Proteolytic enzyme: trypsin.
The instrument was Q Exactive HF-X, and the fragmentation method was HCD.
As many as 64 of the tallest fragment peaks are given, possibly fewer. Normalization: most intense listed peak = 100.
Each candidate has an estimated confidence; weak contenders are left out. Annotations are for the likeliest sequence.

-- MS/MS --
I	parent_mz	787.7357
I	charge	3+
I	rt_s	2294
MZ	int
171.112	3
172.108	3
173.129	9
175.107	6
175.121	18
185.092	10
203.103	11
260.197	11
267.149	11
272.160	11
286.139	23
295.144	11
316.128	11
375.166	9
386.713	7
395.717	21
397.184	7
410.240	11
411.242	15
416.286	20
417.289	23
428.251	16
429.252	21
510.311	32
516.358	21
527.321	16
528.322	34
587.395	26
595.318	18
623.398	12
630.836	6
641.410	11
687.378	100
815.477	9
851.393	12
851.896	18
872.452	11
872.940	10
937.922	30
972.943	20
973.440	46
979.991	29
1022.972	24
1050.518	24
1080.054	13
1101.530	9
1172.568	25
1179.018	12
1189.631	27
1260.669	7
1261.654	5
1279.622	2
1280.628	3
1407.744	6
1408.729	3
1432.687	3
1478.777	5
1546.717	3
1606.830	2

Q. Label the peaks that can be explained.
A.
175.11	a2
175.12	y1
185.09	b2-H2O
203.10	b2
286.14	b3-H2O
375.17	int(PYN)
595.32	y11 2+
630.84	y12 2+
687.38	y7
815.48	y8
872.45	y16 2+
979.99	y19 2+
1080.05	y21 2+
1101.53	b11
1172.57	b12
1189.63	y11
1260.67	y12
1407.74	y13
1432.69	b14
1478.78	y14
1546.72	b15
1606.83	y15

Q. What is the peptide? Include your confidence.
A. TTTVSGAHQAFAPYNKPSLSGAR
Assignment confidence: 0.99

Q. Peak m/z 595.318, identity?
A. You are looking at y11 2+ at m/z 595.318, which corresponds to the last 11 residues (PYNKPSLSGAR), charge 2+.

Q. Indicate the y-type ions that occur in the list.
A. y1, y7, y8, y11, y12, y13, y14, y15, y16, y19 and y21.